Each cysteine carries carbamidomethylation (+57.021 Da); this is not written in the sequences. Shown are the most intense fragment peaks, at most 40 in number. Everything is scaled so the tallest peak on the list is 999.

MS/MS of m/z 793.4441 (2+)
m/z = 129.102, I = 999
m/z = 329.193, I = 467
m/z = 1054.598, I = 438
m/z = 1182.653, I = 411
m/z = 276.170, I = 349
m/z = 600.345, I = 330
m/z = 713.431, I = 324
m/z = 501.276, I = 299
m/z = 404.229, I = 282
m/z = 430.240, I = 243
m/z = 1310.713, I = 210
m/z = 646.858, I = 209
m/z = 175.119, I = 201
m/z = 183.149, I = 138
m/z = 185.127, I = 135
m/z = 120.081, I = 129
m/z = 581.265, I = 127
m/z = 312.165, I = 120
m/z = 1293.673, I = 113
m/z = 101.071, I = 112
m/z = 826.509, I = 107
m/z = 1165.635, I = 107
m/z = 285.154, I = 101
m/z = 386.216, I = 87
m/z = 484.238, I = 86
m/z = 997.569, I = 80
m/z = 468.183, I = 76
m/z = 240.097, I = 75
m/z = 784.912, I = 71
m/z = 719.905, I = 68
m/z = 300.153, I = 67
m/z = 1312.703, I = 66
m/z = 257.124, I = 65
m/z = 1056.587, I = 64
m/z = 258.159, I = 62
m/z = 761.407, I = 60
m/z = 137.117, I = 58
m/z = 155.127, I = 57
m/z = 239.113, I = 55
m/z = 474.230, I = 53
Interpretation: FKQQGGNIIVATPGR
Confidence in the match: 99%
Mods: none
Theoretical neutral mass: 1584.8736 Da
Mass error: +0.0 ppm
Share of listed intensity explained: 69%
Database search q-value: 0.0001
Protein match: ATP-dependent RNA helicase DDX55 (DDX55, Q8NHQ9)
Species: Homo sapiens
Measured neutral mass: 1584.874 Da
Order taken from the database: G6-N7, P13-G14
What each peak is: Q immonium 101.071 | F immonium 120.081 | y1 175.119 | internal QQ 257.124 | b2-H2O 258.159 | b2 276.170 | internal GNI 285.154 | y3-NH3 312.165 | y3 329.193 | b3-H2O 386.216 | b3 404.229 | y4 430.240 | y5 501.276 | y6 600.345 | y13-H2O(2+) 646.858 | y7 713.431 | y14(2+) 719.905 | y8 826.509 | y10 997.569 | y11 1054.598 | y12-NH3 1165.635 | y12 1182.653 | y13-NH3 1293.673 | y13 1310.713

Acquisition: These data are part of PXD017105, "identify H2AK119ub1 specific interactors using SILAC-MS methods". Species sampled: Homo sapiens. Conditions of this sample: strain: HEK293T; material: nuclear extract pull-down; extract: mononucleosome pull-down, in-gel digest; bait: H2AK119ub1 mononucleosome and unmodified H2A mononucleosome mixed. Proteins were proteolysed with trypsin. The spectra come from Q Exactive, and fragmentation was by HCD.